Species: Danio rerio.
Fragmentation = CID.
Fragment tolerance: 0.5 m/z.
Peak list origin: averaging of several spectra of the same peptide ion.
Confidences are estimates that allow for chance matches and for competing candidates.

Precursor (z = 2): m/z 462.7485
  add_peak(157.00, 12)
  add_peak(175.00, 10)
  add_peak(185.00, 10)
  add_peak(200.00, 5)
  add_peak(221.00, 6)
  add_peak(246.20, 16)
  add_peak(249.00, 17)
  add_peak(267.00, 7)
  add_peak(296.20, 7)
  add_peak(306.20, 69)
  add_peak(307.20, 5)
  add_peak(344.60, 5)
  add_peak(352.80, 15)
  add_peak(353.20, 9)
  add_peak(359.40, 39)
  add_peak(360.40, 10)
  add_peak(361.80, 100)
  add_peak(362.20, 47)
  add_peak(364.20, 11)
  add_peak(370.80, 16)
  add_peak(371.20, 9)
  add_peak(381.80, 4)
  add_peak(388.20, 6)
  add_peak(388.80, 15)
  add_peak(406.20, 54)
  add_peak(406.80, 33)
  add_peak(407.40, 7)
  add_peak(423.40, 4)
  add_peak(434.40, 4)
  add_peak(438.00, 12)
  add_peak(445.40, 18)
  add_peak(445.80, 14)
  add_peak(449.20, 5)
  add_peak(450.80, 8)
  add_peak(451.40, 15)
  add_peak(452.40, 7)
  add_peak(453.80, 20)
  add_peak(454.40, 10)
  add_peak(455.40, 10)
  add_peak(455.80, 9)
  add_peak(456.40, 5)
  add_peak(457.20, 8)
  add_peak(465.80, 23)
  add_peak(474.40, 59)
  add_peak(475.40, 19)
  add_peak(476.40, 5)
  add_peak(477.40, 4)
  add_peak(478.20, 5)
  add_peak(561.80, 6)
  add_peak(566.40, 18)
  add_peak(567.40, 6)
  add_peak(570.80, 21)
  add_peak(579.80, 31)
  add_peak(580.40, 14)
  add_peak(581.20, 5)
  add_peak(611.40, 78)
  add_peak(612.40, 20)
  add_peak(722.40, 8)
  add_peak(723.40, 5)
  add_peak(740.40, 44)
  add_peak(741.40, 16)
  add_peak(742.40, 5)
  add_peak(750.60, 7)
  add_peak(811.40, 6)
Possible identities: {"LAEHDLAR": "99%"}
PTMs: none; Elemental formula: C39H65N13O13; Share of listed intensity explained: 47%
Peak assignments: 611.40 is y5, 306.20 is y5++, 474.40 is y4, 406.20 is y7++, 740.40 is y6, 359.40 is y3, 612.40 is y5 isotope, 453.80 is parent-H2O++, 475.40 is y4 isotope, 566.40 is b5, 370.80 is y6++, 246.20 is y2, 741.40 is y6 isotope, 451.40 is b4, 360.40 is y3 isotope, 750.60 is b7, 296.20 is b3-H2O, 567.40 is b5 isotope, 423.40 is a4